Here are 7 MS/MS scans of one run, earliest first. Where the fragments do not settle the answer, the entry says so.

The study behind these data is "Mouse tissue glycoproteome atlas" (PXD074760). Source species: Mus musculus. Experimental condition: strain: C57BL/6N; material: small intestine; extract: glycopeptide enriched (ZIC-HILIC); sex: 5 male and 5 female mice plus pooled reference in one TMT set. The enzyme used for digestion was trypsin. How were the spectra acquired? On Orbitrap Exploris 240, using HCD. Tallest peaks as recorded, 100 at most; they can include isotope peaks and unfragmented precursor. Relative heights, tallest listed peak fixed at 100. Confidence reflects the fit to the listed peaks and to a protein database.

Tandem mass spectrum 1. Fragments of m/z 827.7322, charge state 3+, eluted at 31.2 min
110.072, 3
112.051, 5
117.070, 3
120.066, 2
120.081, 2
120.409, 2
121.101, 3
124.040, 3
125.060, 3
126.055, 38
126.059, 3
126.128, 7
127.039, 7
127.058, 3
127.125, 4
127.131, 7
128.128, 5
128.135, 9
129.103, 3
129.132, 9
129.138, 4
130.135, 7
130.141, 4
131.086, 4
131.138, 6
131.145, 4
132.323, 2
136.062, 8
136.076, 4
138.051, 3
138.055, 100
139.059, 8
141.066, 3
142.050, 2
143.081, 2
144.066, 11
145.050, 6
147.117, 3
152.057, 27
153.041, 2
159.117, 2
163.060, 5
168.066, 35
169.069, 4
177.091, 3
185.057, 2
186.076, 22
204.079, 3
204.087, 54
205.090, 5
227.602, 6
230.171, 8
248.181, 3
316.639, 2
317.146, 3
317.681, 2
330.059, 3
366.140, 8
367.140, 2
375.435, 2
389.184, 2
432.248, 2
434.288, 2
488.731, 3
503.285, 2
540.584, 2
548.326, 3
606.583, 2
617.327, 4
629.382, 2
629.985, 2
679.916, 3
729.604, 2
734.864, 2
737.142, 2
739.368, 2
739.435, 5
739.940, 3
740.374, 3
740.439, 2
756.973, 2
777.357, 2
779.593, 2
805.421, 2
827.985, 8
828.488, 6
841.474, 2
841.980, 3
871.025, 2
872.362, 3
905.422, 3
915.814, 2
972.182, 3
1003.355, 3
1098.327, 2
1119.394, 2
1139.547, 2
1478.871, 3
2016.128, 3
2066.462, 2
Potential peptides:
#1 (tmt)-AMANC(cam)QAAQGQYVHTGSSGAAAT, moderate
Fragment assignments: 110.07 imm. H | 120.07 y_1 | 126.13 reporter | 127.13 reporter | 127.13 reporter | 128.13 reporter | 128.14 reporter | 129.13 reporter | 129.14 reporter | 130.14 reporter | 130.14 reporter | 131.14 reporter | 131.15 reporter | 136.08 imm. Y | 230.17 tag ion | 432.25 b_2 | 503.29 b_3 | 617.33 b_4 | 777.36 b_5 | 905.42 b_6

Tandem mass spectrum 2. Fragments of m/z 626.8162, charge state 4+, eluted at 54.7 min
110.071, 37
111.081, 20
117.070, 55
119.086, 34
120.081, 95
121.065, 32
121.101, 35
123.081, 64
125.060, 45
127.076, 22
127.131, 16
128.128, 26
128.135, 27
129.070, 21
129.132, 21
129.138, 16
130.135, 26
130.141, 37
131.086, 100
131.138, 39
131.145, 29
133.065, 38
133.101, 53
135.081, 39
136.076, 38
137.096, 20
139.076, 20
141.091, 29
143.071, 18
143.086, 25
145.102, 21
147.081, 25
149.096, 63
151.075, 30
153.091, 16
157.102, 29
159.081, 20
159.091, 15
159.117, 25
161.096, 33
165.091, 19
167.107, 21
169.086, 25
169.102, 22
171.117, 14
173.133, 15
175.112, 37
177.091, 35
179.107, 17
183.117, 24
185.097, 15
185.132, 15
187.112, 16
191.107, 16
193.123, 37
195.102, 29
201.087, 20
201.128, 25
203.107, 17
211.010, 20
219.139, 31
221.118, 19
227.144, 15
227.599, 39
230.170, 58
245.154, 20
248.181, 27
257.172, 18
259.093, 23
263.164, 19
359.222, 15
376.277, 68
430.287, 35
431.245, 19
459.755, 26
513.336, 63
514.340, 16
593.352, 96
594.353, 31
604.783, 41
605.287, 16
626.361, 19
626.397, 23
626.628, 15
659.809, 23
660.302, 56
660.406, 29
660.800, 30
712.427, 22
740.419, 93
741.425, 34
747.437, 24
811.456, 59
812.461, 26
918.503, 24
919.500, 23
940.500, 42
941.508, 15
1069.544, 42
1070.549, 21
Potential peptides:
#1 (tmt)-TVYFAEEVQC(cam)EGNSFHK(tmt) as its M+1 isotope, very weak
#2 (tmt)-TVYFAEEVQ(deam)C(cam)EGNSFHK(tmt), very weak
Fragment assignments for the leading candidate: 110.07 imm. H | 120.08 imm. F | 127.13 reporter | 128.13 reporter | 128.14 reporter | 129.13 reporter | 129.14 reporter | 130.14 reporter | 130.14 reporter | 131.14 reporter | 131.15 reporter | 136.08 imm. Y | 230.17 tag ion | 257.17 y_2 2+ | 376.28 y_1 | 430.29 b_2 | 431.25 y_5 2+ | 459.76 y_6 2+ | 513.34 y_2 | 514.34 y_2 isotope | 593.35 b_3 | 594.35 b_3 isotope | 659.81 y_9-NH3 2+ | 660.41 y_3 | 712.43 a_4 | 740.42 b_4 | 741.43 b_4 isotope | 747.44 y_4 | 811.46 b_5 | 812.46 b_5 isotope | 918.50 y_6 | 919.50 y_6 isotope | 940.50 b_6 | 941.51 b_6 isotope | 1069.54 b_7 | 1070.55 b_7 isotope

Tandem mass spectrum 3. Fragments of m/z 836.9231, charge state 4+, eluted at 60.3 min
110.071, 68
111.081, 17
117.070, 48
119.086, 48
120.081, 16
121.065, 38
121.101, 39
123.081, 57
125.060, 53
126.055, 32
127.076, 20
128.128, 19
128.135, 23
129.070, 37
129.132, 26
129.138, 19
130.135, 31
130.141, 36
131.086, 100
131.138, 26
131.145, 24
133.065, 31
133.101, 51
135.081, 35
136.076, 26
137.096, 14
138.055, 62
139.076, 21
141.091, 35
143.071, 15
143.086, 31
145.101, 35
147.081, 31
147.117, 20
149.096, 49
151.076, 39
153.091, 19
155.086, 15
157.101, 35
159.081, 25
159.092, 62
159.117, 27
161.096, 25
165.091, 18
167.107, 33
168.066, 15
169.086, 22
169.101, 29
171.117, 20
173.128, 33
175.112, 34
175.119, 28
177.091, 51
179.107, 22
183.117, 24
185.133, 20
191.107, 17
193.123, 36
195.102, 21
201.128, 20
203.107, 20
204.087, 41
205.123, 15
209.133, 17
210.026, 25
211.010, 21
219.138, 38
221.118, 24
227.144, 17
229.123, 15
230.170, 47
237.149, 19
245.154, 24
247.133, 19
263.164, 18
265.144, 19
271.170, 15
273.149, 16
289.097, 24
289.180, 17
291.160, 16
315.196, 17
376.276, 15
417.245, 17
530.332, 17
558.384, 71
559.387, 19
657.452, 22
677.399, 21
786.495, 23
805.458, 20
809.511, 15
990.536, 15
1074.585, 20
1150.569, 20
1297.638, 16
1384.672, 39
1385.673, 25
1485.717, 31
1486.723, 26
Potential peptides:
#1 SLK(tmt)VEC(cam)GAWIGYEHTSFC(cam)GQQFILER, very strong
Calculated monoisotopic mass: 3343.6321 Da
Order not shown by the fragments: S1-K3, C6-A8, W9-H14, G19-Q20, L24-E25
Fragment assignments: 110.07 imm. H | 120.08 imm. F | 128.13 reporter | 128.14 reporter | 129.13 reporter | 129.14 reporter | 130.14 reporter | 130.14 reporter | 131.14 reporter | 131.15 reporter | 136.08 imm. Y | 159.09 imm. W | 173.13 a_2 | 175.12 y_1 | 230.17 tag ion | 289.10 internal-C(cam)GA | 417.25 y_3 | 530.33 y_4 | 558.38 b_3 | 559.39 b_3 isotope | 657.45 b_4 | 677.40 y_5 | 786.50 b_5 | 805.46 y_6 | 990.54 y_8 | 1074.59 b_8 | 1150.57 y_9 | 1297.64 y_10 | 1384.67 y_11 | 1385.67 y_11 isotope | 1485.72 y_12 | 1486.72 y_12 isotope

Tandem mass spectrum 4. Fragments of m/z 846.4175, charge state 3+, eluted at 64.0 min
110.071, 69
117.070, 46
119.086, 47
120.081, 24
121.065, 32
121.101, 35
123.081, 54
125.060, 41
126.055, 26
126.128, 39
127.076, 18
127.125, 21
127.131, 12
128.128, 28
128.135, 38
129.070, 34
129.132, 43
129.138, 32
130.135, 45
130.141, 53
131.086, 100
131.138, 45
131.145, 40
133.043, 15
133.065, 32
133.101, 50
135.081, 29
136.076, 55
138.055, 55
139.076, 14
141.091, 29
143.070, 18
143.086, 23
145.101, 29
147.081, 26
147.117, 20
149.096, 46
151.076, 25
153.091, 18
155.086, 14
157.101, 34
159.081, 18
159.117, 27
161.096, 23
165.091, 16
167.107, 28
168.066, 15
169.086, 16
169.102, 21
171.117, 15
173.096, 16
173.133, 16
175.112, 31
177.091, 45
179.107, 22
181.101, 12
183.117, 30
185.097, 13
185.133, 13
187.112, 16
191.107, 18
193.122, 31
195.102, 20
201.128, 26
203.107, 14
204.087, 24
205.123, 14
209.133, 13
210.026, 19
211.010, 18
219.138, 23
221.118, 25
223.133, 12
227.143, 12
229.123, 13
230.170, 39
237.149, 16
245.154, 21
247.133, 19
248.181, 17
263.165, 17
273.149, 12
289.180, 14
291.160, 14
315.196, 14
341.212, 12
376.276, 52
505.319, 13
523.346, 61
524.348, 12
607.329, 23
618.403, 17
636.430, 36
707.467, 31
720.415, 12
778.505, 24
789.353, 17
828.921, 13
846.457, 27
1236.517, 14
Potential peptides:
#1 THSYGTAAMGC(cam)VYMGTAAALFK(tmt), strong
Calculated monoisotopic mass: 2536.2116 Da
Order not shown by the fragments: T1-A8, M9-V12, Y13-A17
Fragment assignments: 110.07 imm. H | 120.08 imm. F | 126.13 reporter | 127.13 reporter | 127.13 reporter | 128.13 reporter | 128.14 reporter | 129.13 reporter | 129.14 reporter | 130.14 reporter | 130.14 reporter | 131.14 reporter | 131.15 reporter | 133.04 imm. C(cam) | 136.08 imm. Y | 230.17 tag ion | 376.28 y_1 | 523.35 y_2 | 524.35 y_2 isotope | 636.43 y_3 | 707.47 y_4 | 778.51 y_5 | 789.35 b_8 | 1236.52 b_12

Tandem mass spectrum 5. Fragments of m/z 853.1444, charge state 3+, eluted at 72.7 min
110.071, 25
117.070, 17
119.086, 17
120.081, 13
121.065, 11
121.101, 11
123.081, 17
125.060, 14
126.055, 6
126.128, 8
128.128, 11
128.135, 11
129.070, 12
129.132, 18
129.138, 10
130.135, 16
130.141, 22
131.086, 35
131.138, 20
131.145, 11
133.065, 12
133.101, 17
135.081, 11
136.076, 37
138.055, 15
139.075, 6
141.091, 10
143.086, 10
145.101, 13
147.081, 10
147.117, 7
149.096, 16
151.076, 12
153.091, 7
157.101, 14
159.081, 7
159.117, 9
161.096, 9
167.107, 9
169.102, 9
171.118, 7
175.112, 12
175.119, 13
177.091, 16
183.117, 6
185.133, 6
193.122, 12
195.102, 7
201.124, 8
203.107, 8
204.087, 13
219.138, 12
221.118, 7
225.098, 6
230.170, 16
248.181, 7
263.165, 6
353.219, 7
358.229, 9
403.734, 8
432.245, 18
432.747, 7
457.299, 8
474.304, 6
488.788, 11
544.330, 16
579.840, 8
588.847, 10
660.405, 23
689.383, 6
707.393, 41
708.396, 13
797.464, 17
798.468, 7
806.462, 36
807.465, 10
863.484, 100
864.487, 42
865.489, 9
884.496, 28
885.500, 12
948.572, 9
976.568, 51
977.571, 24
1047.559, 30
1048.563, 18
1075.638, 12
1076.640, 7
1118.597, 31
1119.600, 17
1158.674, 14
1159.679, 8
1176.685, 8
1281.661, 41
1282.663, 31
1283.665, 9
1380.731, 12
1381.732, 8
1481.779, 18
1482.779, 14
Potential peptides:
#1 (tmt)-QVSYVGLVTVYAYSHSVSLVR as its M+1 isotope, very strong
Calculated monoisotopic mass: 2555.3951 Da
Order not shown by the fragments: S16-V17, S18-V20
Fragment assignments: 110.07 imm. H | 126.13 reporter | 128.13 reporter | 128.14 reporter | 129.13 reporter | 129.14 reporter | 130.14 reporter | 130.14 reporter | 131.14 reporter | 131.15 reporter | 136.08 imm. Y | 175.12 y_1 | 201.12 internal-VT | 225.10 internal-SH | 230.17 tag ion | 358.23 b_1 | 457.30 b_2 | 474.30 y_4 | 544.33 b_3 | 660.41 y_6 | 689.38 b_4-H2O | 707.39 b_4 | 708.40 b_4 isotope | 797.46 y_7 | 798.47 y_7 isotope | 806.46 b_5 | 807.47 b_5 isotope | 863.48 b_6 | 864.49 b_6 isotope | 865.49 b_6 2nd isotope | 884.50 y_8 | 885.50 y_8 isotope | 948.57 a_7 | 976.57 b_7 | 977.57 b_7 isotope | 1047.56 y_9 | 1048.56 y_9 isotope | 1075.64 b_8 | 1076.64 b_8 isotope | 1118.60 y_10 | 1119.60 y_10 isotope | 1158.67 b_9-H2O | 1159.68 b_9-H2O isotope | 1176.69 b_9 | 1281.66 y_11 | 1282.66 y_11 isotope | 1283.67 y_11 2nd isotope | 1380.73 y_12 | 1381.73 y_12 isotope | 1481.78 y_13 | 1482.78 y_13 isotope

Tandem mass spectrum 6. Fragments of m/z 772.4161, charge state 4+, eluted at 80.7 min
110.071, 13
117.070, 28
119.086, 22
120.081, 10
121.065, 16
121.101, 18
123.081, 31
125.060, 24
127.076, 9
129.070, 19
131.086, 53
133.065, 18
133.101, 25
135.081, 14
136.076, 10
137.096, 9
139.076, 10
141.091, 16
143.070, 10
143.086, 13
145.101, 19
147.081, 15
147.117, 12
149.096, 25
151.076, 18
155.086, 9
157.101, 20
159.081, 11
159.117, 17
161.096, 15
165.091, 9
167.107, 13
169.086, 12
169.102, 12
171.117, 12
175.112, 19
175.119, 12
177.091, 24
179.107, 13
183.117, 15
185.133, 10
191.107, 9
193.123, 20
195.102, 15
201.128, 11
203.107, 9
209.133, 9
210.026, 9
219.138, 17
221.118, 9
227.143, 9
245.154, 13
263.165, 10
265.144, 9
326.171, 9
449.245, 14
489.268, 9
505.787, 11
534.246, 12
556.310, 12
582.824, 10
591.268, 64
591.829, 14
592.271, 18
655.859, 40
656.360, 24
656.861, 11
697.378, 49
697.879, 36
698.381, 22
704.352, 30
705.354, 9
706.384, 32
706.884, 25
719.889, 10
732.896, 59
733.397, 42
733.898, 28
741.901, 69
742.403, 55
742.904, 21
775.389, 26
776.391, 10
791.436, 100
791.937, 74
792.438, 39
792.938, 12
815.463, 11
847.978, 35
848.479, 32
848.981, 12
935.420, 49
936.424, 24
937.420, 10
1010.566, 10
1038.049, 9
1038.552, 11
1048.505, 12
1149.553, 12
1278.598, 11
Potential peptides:
#1 (tmt)-IVGC(cam)THITAQTAVLIETLC(cam)ALGAQC(cam)R as its M+1 isotope, very strong
Calculated monoisotopic mass: 3084.6085 Da
Order not shown by the fragments: I1-H6, A23-C25
Fragment assignments: 110.07 imm. H | 175.12 y_1 | 449.25 b_6 2+ | 505.79 b_7 2+ | 534.25 y_4 | 556.31 b_8 2+ | 582.82 b_9-H2O 2+ | 591.27 y_5 | 591.83 b_9 2+ | 592.27 y_5 isotope | 655.86 b_10 2+ | 656.36 b_10 2+ isotope | 656.86 b_10 2+ 2nd isotope | 697.38 b_11-H2O 2+ | 697.88 b_11-H2O 2+ isotope | 698.38 b_11-H2O 2+ 2nd isotope | 704.35 y_6 | 705.35 y_6 isotope | 706.38 b_11 2+ | 706.88 b_11 2+ isotope | 732.90 b_12-H2O 2+ | 733.40 b_12-H2O 2+ isotope | 733.90 b_12-H2O 2+ 2nd isotope | 741.90 b_12 2+ | 742.40 b_12 2+ isotope | 742.90 b_12 2+ 2nd isotope | 775.39 y_7 | 776.39 y_7 isotope | 791.44 b_13 2+ | 791.94 b_13 2+ isotope | 792.44 b_13 2+ 2nd isotope | 792.94 b_13 2+ 3rd isotope | 847.98 b_14 2+ | 848.48 b_14 2+ isotope | 848.98 b_14 2+ 2nd isotope | 935.42 y_8 | 936.42 y_8 isotope | 937.42 y_8 2nd isotope | 1010.57 b_7 | 1048.51 y_9 | 1149.55 y_10 | 1278.60 y_11

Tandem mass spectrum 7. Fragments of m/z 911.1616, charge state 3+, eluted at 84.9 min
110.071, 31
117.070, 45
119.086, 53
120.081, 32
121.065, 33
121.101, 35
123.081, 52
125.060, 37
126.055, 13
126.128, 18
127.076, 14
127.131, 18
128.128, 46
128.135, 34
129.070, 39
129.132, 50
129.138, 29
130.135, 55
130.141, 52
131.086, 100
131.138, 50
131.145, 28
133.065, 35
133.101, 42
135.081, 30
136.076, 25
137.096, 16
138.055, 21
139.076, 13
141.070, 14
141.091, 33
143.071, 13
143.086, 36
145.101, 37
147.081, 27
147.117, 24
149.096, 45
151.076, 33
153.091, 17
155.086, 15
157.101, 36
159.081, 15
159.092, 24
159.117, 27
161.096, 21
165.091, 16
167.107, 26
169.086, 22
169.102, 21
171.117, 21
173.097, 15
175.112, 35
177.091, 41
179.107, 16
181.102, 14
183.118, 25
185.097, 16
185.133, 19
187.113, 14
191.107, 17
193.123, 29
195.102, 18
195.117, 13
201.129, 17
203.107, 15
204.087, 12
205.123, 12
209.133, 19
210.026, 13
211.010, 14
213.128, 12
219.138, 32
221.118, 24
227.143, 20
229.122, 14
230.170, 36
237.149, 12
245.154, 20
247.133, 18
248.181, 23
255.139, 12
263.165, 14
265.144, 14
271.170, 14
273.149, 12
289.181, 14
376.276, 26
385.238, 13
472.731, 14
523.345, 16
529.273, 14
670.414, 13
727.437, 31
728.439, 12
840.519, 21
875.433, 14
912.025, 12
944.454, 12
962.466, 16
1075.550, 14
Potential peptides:
#1 (tmt)-SDTAAAESLVDSSEVTVIGFFK(tmt), strong
Calculated monoisotopic mass: 2730.4369 Da
Peptide ends: one end was not made by the enzyme
Order not shown by the fragments: S1-E7, V10-V17
Fragment assignments: 120.08 imm. F | 126.13 reporter | 127.13 reporter | 128.13 reporter | 128.14 reporter | 129.13 reporter | 129.14 reporter | 130.14 reporter | 130.14 reporter | 131.14 reporter | 131.15 reporter | 230.17 tag ion | 376.28 y_1 | 523.35 y_2 | 670.41 y_3 | 727.44 y_4 | 728.44 y_4 isotope | 840.52 y_5 | 875.43 b_7 | 944.45 b_8-H2O | 962.47 b_8 | 1075.55 b_9